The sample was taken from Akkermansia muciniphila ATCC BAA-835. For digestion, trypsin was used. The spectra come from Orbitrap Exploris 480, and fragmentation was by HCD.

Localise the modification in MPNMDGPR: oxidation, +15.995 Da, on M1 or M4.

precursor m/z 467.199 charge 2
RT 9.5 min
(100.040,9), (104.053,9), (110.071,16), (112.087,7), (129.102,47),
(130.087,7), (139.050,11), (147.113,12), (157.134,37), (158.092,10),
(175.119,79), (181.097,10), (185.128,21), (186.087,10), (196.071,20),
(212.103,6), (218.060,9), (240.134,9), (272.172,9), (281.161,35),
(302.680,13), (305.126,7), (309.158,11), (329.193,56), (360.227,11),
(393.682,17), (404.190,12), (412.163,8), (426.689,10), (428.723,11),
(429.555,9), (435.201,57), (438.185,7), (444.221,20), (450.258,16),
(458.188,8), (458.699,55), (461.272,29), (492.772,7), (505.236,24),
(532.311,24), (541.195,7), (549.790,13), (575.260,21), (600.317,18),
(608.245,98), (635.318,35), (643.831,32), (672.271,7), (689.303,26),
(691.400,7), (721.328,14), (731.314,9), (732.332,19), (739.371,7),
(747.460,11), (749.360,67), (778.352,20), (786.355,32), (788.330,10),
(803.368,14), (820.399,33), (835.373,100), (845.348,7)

M[Oxidation]PNMDGPR, modified at M1. Checked against y5 at 575.260, y6 at 689.303 and y7 at 786.355: M1 fits, no fit for M4.

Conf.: firm, 99%
Peak annotations: 104.053 (Imm-M), 112.087 (Imm-R-NH3), 158.092 (y1-NH3), 175.119 (y1), 181.097 (b2-CH4SO), 272.172 (y2), 329.193 (y3), 393.682 (y7++), 435.201 (precursor-CH4SO++), 444.221 (y4), 575.260 (y5), 672.271 (y6-NH3), 689.303 (y6), 786.355 (y7)